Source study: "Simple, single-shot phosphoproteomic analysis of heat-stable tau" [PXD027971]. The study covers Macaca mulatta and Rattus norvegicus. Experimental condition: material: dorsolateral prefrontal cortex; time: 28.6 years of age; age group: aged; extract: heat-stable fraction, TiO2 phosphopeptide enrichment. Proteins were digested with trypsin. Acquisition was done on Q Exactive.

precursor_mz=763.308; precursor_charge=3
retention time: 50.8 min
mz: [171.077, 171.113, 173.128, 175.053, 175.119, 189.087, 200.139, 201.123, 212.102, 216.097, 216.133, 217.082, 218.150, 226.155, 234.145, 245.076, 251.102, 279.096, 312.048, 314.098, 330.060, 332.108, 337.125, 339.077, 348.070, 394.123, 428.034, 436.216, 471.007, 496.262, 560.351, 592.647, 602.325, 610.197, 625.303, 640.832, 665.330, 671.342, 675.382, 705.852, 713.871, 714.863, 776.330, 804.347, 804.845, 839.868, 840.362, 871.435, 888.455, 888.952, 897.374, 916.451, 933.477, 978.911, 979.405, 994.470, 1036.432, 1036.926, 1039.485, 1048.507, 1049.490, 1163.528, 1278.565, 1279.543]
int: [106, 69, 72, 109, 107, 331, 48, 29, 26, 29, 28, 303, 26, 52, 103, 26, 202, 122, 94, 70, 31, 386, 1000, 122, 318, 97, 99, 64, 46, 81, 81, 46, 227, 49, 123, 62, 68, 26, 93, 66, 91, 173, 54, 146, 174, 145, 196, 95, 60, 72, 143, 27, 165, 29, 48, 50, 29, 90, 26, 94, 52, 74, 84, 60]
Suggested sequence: SEDYDAGGSQDDDGSNDRGISK
Probability: 0.99
Mods: none; Monoisotopic mass: 2286.9109 Da; Share of listed intensity explained: 40%; Bond coverage: 12 of 21; Neutral mass: 2286.902 Da
Fragment assignments:
- a2, 189.09
- y2-H2O, 216.13
- b2, 217.08
- y2, 234.15
- b3-H2O, 314.10
- b3, 332.11
- internal DYD, 394.12
- y5, 560.35
- b5, 610.20
- y6, 675.38
- y16^2+, 804.35
- y16^2+ iso1, 804.85
- y17^2+, 839.87
- y17^2+ iso1, 840.36
- y18^2+, 897.37
- y9-NH3, 916.45
- y9, 933.48
- y19^2+, 978.91
- y19^2+ iso1, 979.41
- y20^2+, 1036.43
- y10, 1048.51
- y11, 1163.53
- y12, 1278.57